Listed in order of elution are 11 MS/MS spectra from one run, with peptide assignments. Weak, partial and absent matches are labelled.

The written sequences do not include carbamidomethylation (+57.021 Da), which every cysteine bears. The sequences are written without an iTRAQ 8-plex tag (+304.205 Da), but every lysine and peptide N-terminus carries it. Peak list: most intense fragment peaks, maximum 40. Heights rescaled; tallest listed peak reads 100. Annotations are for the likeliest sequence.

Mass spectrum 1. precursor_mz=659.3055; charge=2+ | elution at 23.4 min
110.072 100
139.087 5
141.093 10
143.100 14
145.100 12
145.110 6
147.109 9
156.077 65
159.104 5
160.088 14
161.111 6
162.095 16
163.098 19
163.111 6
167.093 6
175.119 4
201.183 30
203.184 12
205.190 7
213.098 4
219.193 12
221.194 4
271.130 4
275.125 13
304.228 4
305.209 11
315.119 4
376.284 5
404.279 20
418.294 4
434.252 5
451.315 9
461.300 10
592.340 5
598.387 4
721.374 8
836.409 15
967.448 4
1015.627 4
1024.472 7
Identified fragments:
y1 +H 156.077
b1 +V 404.279
b2 +G 461.300
b3 +M 592.340
b5 +ED 836.409
b6 +M 967.448
b7 +G 1024.472
y2-H2O 275.125
a1 376.284
immonium H 110.072
whole tag 305.209
Match: VGMEDMGHH with an M+1 precursor - firm
Taxon: Homo sapiens; Observed mass: 1316.596 Da (M+1 peak)

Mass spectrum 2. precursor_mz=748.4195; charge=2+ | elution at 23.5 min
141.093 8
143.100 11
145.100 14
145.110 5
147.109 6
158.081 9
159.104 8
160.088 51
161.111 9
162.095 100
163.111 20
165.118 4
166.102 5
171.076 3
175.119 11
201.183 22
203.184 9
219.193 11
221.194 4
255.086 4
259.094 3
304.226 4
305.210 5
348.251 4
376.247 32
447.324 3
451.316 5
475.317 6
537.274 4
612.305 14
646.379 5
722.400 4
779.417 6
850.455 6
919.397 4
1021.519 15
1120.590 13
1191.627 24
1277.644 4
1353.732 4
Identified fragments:
y1 +R 175.119
y8 722.400
y9 +G 779.417
y10 +A 850.455
y12 +GN 1021.519
y13 +V 1120.590
b1 +A 376.247
b2 +V 475.317
b4 +GN 646.379
y6-NH3 537.274
a1 348.251
a2 447.324
Match: AVGNAGPAGPAGPR - good
Taxon: Homo sapiens; Observed mass: 1494.824 Da; Termini: one end was not made by the enzyme

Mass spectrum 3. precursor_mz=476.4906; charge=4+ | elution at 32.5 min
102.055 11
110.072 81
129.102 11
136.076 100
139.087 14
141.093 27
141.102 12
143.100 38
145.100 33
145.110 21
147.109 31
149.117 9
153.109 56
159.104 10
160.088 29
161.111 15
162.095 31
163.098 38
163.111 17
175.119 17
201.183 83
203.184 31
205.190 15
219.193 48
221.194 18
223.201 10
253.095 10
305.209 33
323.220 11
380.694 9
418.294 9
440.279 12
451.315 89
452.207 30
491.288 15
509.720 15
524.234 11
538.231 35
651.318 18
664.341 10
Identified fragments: -
Match: not identified
Observed mass: 1901.933 Da

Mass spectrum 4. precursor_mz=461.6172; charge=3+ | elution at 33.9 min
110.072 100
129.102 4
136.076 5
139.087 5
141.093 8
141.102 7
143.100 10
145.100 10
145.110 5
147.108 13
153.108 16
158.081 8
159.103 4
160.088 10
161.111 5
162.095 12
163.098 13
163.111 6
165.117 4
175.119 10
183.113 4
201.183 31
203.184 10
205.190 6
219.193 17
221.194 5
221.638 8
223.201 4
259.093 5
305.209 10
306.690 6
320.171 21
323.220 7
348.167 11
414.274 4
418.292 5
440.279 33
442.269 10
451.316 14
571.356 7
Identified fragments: -
Match: no confident match
Observed mass: 1381.830 Da

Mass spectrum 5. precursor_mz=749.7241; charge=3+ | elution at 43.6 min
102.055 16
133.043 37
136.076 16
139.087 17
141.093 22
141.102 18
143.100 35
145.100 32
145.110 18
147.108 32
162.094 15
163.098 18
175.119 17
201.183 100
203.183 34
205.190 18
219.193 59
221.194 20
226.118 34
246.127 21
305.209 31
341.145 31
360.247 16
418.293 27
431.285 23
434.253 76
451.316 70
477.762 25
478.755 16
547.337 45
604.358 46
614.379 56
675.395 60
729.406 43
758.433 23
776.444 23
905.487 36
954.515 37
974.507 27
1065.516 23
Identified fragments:
y1 +K 451.316
y2 +Y 614.379
y3 +D 729.406
y5 +PQ 954.515
y5++ 477.762
b1 +E 434.253
b2 +L 547.337
b3 +G 604.358
b4 +A 675.395
b5 +T 776.444
b6 +E 905.487
b7 +C 1065.516
b5-H2O 758.433
PQ internal 226.118
PQD internal 341.145
immonium E 102.055
immonium C(cam) 133.043
immonium Y 136.076
whole tag 305.209
Match: ELGATECINPQDYK with an M+1 precursor - firm
Observed mass: 2246.150 Da (M+1 peak)

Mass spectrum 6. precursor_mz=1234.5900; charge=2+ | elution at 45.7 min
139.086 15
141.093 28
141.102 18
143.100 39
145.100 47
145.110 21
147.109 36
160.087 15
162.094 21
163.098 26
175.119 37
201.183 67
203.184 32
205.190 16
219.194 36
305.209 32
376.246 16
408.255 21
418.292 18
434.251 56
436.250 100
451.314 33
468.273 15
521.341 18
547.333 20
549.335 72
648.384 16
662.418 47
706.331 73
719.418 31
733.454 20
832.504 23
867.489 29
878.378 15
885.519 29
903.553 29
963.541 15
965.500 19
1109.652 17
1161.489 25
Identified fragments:
y1 +R 175.119
y6 706.331
y8 +GD 878.378
y11 +PGE 1161.489
b1 +M 436.250
b2 +L 549.335
b3 +L 662.418
b4 +A 733.454
b6 +TE 963.541
a1 408.255
a2 521.341
whole tag 305.209
Match: MLLATEEQSPGEGDGNCVTR - good
Taxon: Homo sapiens; Observed mass: 2467.165 Da; Termini: one end was not made by the enzyme

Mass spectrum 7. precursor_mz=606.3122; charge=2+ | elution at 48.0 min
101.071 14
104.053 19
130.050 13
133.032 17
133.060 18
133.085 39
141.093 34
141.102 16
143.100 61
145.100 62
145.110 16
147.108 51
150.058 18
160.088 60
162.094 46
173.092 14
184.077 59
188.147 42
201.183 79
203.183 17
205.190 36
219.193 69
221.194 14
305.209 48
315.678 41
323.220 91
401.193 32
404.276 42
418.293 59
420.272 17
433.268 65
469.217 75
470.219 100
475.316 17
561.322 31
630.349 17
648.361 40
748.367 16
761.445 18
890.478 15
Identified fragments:
y1 +M 150.058
b1 +Q 433.268
b2 +Q 561.322
b3 +S 648.361
b4 +L 761.445
b5 +E 890.478
b3-H2O 630.349
immonium Q 101.071
immonium M 104.053
whole tag 305.209
Match: QQSLETAM - good
Taxon: Homo sapiens; Observed mass: 1210.610 Da; Termini: one end was not made by the enzyme

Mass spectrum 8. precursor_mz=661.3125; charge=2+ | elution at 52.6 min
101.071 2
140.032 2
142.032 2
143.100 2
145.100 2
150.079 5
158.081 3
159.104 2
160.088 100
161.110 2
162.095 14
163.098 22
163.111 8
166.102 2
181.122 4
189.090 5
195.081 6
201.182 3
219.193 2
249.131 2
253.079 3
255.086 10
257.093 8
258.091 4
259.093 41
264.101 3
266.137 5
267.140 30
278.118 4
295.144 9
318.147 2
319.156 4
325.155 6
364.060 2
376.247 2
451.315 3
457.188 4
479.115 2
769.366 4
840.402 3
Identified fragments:
b4 769.366
b5 +A 840.402
Match: FSDDAFNTT - tentative
Observed mass: 1320.610 Da

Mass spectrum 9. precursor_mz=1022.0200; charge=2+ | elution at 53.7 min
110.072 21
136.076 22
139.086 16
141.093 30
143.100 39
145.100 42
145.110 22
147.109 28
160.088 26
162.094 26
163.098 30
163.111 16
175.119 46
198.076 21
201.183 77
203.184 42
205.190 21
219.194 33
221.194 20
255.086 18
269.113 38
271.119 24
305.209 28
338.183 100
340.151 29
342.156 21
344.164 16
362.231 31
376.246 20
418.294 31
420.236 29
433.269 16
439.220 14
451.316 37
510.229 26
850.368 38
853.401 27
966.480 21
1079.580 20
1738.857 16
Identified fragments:
y1 +R 175.119
y2 +Y 338.183
y4 +GD 510.229
y7 +PQD 850.368
b5 853.401
b6 +I 966.480
b7 +L 1079.580
immonium Y 136.076
Match: SSEMNILIPQDGDYR with an M+1 precursor - good
Taxon: Homo sapiens; Observed mass: 2042.025 Da (M+1 peak)

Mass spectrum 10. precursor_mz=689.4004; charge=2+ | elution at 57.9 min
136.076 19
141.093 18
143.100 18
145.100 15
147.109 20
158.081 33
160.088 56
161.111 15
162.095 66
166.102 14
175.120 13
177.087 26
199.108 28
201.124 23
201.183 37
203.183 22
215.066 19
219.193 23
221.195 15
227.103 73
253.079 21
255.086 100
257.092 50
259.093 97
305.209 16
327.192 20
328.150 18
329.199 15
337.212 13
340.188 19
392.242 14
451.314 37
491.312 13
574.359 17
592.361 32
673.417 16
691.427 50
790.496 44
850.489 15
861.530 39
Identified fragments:
y2 +SA 177.087
b1 +S 392.242
b2 +V 491.312
b3 +T 592.361
b4 +V 691.427
b5 +V 790.496
b6 +A 861.530
b4-H2O 673.417
PEL internal 340.188
Match: SVTVVAPELSA with an M+1 precursor - firm
Taxon: Homo sapiens; Observed mass: 1376.786 Da (M+1 peak)

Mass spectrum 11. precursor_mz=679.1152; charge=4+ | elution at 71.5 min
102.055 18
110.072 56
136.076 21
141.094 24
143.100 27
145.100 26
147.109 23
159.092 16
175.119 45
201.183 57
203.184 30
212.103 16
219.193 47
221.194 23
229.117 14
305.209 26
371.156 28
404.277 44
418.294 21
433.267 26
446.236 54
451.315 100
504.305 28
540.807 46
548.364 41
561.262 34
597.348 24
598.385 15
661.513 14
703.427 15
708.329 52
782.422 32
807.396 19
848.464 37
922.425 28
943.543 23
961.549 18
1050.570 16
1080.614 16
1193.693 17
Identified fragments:
y1 +R 175.119
y4 +AAE 446.236
y5 +D 561.262
y6 +F 708.329
y7 +V 807.396
y8 +D 922.425
b1 +Q 433.267
b2 +A 504.305
b6 943.543
b7 +H 1080.614
b7++ 540.807
b8 +L 1193.693
b8++ 597.348
b12++ 782.422
LD internal 229.117
PSGE internal 371.156
immonium E 102.055
immonium H 110.072
whole tag 305.209
Match: QAPQTIHLPSGEILDVFDAAER with an M+2 precursor - firm
Taxon: Homo sapiens; Observed mass: 2712.432 Da (M+2 peak)

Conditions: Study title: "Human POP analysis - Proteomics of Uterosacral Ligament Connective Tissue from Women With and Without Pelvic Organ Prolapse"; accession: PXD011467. This sample is of Homo sapiens origin. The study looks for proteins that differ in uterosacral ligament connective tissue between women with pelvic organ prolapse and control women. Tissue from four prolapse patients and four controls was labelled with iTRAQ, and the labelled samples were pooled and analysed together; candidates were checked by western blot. Experimental condition: material: uterosacral ligament connective tissue. Proteins were digested with trypsin. For these measurements the instrument was Q Exactive.